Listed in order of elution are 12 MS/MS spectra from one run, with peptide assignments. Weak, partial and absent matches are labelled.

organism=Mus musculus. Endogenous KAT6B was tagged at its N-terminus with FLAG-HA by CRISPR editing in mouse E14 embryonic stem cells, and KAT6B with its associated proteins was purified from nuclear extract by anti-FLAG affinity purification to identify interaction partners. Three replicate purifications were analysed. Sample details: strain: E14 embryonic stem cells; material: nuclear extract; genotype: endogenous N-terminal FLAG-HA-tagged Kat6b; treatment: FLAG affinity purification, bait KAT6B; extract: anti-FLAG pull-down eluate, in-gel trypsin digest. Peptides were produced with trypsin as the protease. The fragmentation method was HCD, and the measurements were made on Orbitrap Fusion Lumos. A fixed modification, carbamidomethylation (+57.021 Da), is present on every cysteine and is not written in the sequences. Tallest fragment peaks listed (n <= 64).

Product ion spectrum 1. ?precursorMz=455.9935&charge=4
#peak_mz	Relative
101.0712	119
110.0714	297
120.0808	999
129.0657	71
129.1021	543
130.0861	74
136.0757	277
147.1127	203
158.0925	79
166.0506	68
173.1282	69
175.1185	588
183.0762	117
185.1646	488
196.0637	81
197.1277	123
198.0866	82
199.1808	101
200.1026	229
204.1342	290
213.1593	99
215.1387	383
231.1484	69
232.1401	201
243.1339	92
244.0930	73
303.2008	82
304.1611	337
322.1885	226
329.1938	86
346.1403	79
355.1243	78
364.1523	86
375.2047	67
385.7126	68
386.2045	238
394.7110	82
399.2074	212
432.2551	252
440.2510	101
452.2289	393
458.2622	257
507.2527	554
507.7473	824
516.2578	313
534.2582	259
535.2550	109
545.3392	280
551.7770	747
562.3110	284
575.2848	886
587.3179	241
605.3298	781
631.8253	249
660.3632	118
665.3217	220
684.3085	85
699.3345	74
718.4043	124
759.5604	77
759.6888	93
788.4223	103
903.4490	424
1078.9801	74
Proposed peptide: KLESFLAQDQDLKER at M+1
Confidence: confident
Alternatives: n/a
From protein: Probable ATP-dependent RNA helicase DDX10 (Ddx10, Q80Y44); Residues: 454-468
Fragment annotation: Q immonium = 101.0712, F immonium = 120.0808, y1-NH3 = 158.0925, y1 = 175.1185, internal-AQ = 200.1026, internal-LE-CO = 215.1387, internal-LE = 243.1339, internal-QD = 244.0930, y2 = 304.1611, internal-ESF-H2O = 346.1403, internal-ESF = 364.1523, y6-H2O(2+) = 385.7126, y6-NH3(2+) = 386.2045, y6(2+) = 394.7110, y3 = 432.2551, b4-H2O = 440.2510, y7(2+) = 452.2289, b4 = 458.2622, y8-H2O(2+) = 507.2527, y8-NH3(2+) = 507.7473, y8(2+) = 516.2578, y4 = 545.3392, y9(2+) = 551.7770, b5-H2O = 587.3179, b5 = 605.3298, y5 = 660.3632, b6 = 718.4043, y6 = 788.4223, y7 = 903.4490

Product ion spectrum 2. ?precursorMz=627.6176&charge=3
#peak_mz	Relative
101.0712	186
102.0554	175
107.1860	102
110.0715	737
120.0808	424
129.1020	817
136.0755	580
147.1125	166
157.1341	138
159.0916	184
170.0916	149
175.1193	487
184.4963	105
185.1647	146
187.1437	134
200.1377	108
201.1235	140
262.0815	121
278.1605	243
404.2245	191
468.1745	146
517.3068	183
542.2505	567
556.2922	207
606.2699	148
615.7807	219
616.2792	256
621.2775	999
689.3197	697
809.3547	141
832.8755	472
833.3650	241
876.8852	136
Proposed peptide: QSATDFFSYYDSHRR at M+1
Confidence: fairly confident
Alternatives: n/a
From protein: MKIAA0225 protein (Nup205, Q6ZQG1); Residues: 1881-1895
Fragment annotation: a1 = 101.0712, H immonium = 110.0715, F immonium = 120.0808, Y immonium = 136.0755, y1 = 175.1193, y4(2+) = 278.1605, y8(2+) = 542.2505, y9(2+) = 615.7807, y9(2+) isotope = 616.2792, precursor-H2O(3+) = 621.2775, y10(2+) = 689.3197, y13(2+) = 832.8755

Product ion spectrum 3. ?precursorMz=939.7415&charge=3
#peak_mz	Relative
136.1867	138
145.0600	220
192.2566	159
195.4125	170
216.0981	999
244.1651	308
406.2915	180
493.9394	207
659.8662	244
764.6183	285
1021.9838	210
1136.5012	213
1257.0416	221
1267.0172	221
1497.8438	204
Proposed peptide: SGAAEEDDSGVEVYYREGEDEVGEPK at M+1
Confidence: tentative
Alternatives: n/a
Fragment annotation: b2 = 145.0600, b3 = 216.0981, y2 = 244.1651, y20(2+) = 1136.5012, y22-NH3(2+) = 1257.0416

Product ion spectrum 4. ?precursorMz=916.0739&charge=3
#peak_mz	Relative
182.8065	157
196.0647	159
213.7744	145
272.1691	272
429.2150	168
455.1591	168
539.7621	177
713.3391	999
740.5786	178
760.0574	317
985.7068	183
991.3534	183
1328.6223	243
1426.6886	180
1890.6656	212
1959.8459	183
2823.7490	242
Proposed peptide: ANEGAEFQAEDASPPGATVCVQDEPR at M+1
Confidence: tentative
Alternatives: n/a
Fragment annotation: y2 = 272.1691, y13(2+) = 713.3391, y12 = 1328.6223

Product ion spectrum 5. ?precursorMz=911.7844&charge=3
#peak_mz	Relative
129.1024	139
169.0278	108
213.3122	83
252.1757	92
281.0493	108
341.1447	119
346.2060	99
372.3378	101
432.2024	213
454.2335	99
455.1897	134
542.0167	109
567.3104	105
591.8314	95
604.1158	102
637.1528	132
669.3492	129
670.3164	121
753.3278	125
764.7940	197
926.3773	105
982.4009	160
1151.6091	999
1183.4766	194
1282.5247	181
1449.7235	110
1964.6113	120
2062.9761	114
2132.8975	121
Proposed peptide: VKLEDQGLPENLIVSNGGDSSFPCR at M+2
Confidence: tentative
Alternatives: VKLEDQGLPEN[Deamidated]LIVSNGGDSSFPCR at M+1, doubtful
A deamidated peptide is hard to tell from a heavier isotope of the unmodified one.
Fragment annotation, taking the likeliest candidate: internal-PEN = 341.1447, y3 = 432.2024, b5-H2O = 567.3104, y6 = 753.3278, y9 = 982.4009, y11 = 1183.4766, y12 = 1282.5247

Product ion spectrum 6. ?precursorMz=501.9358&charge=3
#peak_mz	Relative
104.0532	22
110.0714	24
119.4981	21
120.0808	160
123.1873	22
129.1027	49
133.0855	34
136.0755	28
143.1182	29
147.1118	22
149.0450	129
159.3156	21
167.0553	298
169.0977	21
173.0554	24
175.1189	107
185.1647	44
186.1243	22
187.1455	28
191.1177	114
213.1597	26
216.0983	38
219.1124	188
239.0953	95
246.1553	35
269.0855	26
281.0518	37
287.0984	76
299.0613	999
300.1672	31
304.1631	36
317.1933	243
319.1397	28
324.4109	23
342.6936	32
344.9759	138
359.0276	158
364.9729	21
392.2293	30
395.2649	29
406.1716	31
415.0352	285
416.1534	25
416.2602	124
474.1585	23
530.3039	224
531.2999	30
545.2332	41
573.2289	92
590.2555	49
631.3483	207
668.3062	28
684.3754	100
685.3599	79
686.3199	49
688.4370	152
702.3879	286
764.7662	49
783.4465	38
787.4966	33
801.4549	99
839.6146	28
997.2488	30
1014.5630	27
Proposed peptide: N[Deamidated]GNFGVLVATNVAAR
Confidence: fairly confident
Alternatives: NGN[Deamidated]FGVLVATNVAAR, doubtful
Positional isomers that this scan does not fully resolve.
From protein: Nucleolar RNA helicase 2 (Ddx21, Q9JIK5); Residues: 557-571
Fragment annotation, taking the likeliest candidate: F immonium = 120.0808, b2 = 173.0554, y1 = 175.1189, y2 = 246.1553, b3-H2O = 269.0855, b3 = 287.0984, y3-NH3 = 300.1672, internal-FGV = 304.1631, y3 = 317.1933, internal-GNF = 319.1397, y7-H2O(2+) = 342.6936, y8-H2O(2+) = 392.2293, b4-H2O = 416.1534, y4 = 416.2602, b5-NH3 = 474.1585, y5 = 530.3039, b6-NH3 = 573.2289, b6 = 590.2555, y6 = 631.3483, y7-H2O = 684.3754, y7-NH3 = 685.3599, b7-NH3 = 686.3199, y7 = 702.3879, y8-H2O = 783.4465, y8 = 801.4549

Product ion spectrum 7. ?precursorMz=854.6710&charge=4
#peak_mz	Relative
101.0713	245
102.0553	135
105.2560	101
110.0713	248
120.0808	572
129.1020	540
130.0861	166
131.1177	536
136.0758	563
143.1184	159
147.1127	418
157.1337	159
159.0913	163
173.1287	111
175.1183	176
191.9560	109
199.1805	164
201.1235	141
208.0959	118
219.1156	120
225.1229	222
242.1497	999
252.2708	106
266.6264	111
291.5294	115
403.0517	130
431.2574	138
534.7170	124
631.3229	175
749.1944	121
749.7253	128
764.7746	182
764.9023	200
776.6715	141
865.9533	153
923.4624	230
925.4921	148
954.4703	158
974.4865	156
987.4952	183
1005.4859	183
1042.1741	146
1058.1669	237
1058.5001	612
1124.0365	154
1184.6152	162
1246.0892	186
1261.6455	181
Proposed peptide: LQCSLDAHEICLQDIQLDPDRSLFDQGVK at M+2
Confidence: fairly confident
Alternatives: n/a
From protein: GA-binding protein alpha chain (Gabpa, Q00422); Residues: 59-87
Fragment annotation: Q immonium = 101.0713, E immonium = 102.0553, H immonium = 110.0713, F immonium = 120.0808, y1-H2O = 129.1020, y1-NH3 = 130.0861, y1 = 147.1127, b2-NH3 = 225.1229, b2 = 242.1497, y4 = 431.2574, y11(2+) = 631.3229, y15(2+) = 865.9533, y16(2+) = 923.4624, y17(2+) = 987.4952, y27(3+) = 1058.1669, y27(3+) isotope = 1058.5001, y19(2+) = 1124.0365, y11 = 1261.6455

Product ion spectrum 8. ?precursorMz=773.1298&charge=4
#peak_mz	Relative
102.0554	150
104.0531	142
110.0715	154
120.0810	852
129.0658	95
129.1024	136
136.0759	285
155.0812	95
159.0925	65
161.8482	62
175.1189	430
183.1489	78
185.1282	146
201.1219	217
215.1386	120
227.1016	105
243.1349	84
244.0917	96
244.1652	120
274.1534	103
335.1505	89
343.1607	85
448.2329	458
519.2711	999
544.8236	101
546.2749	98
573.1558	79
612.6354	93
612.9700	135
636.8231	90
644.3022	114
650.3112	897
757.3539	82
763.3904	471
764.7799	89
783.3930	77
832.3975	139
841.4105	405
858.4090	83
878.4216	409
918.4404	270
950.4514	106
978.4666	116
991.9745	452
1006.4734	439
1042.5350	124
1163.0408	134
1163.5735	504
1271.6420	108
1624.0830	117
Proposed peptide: LPETFNFCHLAHLTPGFVGADLMALCR at M+2
Confidence: fairly confident
Alternatives: n/a
From protein: Nuclear valosin-containing protein-like (Nvl, Q9DBY8); Residues: 452-478
Fragment annotation: E immonium = 102.0554, M immonium = 104.0531, H immonium = 110.0715, F immonium = 120.0810, internal-GA = 129.0658, internal-PG = 155.0812, y1 = 175.1189, a2 = 183.1489, internal-LA = 185.1282, internal-LT = 215.1386, internal-PE = 227.1016, internal-GAD = 244.0917, y2 = 335.1505, internal-VGAD = 343.1607, y3 = 448.2329, y4 = 519.2711, b16(3+) = 612.6354, b16(3+) isotope = 612.9700, y5 = 650.3112, y6 = 763.3904, b7-NH3 = 832.3975, b14(2+) = 841.4105, y7 = 878.4216, b16(2+) = 918.4404, b17(2+) = 991.9745, y9 = 1006.4734

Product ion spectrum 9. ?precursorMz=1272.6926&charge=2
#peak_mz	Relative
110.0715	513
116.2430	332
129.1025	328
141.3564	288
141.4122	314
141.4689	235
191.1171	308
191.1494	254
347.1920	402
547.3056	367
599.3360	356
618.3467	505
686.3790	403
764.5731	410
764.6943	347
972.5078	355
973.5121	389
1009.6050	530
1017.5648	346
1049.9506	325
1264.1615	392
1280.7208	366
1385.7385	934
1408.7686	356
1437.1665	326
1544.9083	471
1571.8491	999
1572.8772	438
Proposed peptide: RSELLSPLLTLGQYPWAASLAEK at M+1
Confidence: fairly confident
Alternatives: RSELLSPLLTLGQ[Deamidated]YPWAASLAEK, doubtful
A deamidated peptide is hard to tell from a heavier isotope of the unmodified one.
From protein: Nuclear pore complex protein Nup133 (Nup133, Q8R0G9); Residues: 842-864
Fragment annotation, taking the likeliest candidate: y1-H2O = 129.1025, y3 = 347.1920, y5 = 547.3056, b5 = 599.3360, y6 = 618.3467, b6 = 686.3790, y9 = 972.5078, y9 isotope = 973.5121, b9 = 1009.6050, b14 = 1571.8491

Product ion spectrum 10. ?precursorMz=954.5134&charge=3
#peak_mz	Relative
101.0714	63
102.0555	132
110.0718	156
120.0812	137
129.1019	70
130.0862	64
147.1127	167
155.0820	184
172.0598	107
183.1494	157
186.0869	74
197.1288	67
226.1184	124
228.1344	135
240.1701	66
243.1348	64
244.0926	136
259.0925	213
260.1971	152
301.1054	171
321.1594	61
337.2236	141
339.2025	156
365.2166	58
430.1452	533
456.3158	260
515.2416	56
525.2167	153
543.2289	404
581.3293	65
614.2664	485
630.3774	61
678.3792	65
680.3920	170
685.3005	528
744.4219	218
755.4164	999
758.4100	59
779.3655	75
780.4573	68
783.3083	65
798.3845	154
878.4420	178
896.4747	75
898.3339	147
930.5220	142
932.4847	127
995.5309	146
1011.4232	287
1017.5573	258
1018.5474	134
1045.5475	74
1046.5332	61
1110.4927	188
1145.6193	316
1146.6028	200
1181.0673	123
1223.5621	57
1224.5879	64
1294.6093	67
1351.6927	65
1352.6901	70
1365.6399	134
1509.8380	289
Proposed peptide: GPALELVDTVLNEPGPIQSSVNSSPVLK at M+1
Confidence: fairly confident
Alternatives: GPALELVDTVLN[Deamidated]EPGPIQSSVNSSPVLK, doubtful
A deamidated peptide is hard to tell from a heavier isotope of the unmodified one.
From protein: Separin (Espl1, P60330); Residues: 1098-1125
Fragment annotation, taking the likeliest candidate: Q immonium = 101.0714, E immonium = 102.0555, y1-H2O = 129.1019, y1-NH3 = 130.0862, y1 = 147.1127, b2 = 155.0820, b3 = 226.1184, y2 = 260.1971, b4 = 339.2025, internal-PGPI = 365.2166, y4 = 456.3158, b6 = 581.3293, y6 = 630.3774, y13(2+) = 678.3792, b7 = 680.3920, y7 = 744.4219, y15(2+) = 755.4164, b9 = 896.4747, y9 = 930.5220, b10 = 995.5309, y10 = 1017.5573, y11 = 1145.6193, b13 = 1351.6927, b13 isotope = 1352.6901, y15 = 1509.8380

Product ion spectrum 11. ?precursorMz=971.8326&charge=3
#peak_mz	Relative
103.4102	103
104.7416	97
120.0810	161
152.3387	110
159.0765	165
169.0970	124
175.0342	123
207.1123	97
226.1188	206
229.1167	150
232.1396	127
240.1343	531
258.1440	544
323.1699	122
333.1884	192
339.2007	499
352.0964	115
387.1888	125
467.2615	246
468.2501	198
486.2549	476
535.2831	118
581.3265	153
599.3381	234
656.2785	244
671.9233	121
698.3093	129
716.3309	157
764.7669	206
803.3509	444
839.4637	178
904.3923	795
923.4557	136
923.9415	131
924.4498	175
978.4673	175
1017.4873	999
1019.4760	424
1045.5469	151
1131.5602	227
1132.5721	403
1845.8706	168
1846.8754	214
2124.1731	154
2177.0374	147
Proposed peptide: SAVVELPAAVQPQSFQQILTFCYTGR at M+3
Confidence: leaning
Alternatives: SAVVELPAAVQPQSFQ[Deamidated]QILTFCYTGR at M+2, doubtful; SAVVELPAAVQPQ[Deamidated]SFQQILTFCYTGR at M+2, doubtful
A deamidated peptide is hard to tell from a heavier isotope of the unmodified one.
From protein: Nucleus accumbens-associated protein 1 (Nacc1, Q7TSZ8); Residues: 64-89
Fragment annotation, taking the likeliest candidate: F immonium = 120.0810, b2 = 159.0765, internal-PA = 169.0970, internal-QP = 226.1188, internal-VE = 229.1167, y2 = 232.1396, b3-H2O = 240.1343, b3 = 258.1440, y3 = 333.1884, b4-H2O = 339.2007, internal-PAAVQ = 467.2615, b5-H2O = 468.2501, b5 = 486.2549, b6-H2O = 581.3265, b6 = 599.3381, y5 = 656.2785, internal-PQSFQQ = 716.3309, y6 = 803.3509, y7 = 904.3923, y15(2+) = 923.4557, y16-H2O(2+) = 978.4673, y8 = 1017.4873, y15 = 1845.8706, y15 isotope = 1846.8754

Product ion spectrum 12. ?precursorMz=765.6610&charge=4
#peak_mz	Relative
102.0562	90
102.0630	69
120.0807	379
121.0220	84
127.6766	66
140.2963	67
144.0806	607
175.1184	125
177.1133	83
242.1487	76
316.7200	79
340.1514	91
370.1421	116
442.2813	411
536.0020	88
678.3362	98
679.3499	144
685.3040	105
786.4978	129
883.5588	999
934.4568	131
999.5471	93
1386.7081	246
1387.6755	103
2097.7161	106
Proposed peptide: VPTKLESLMGSVDLFSEDN[Deamidated]IPSLVNILK
Confidence: doubtful
Alternatives: VPTKLESLMGSVDLFSEDNIPSLVNILK at M+1, doubtful
A deamidated peptide is hard to tell from a heavier isotope of the unmodified one.
Fragment annotation, taking the likeliest candidate: F immonium = 120.0807, y8(2+) = 442.2813, b13(2+) = 679.3499, y7 = 786.4978, y8 = 883.5588, b9 = 999.5471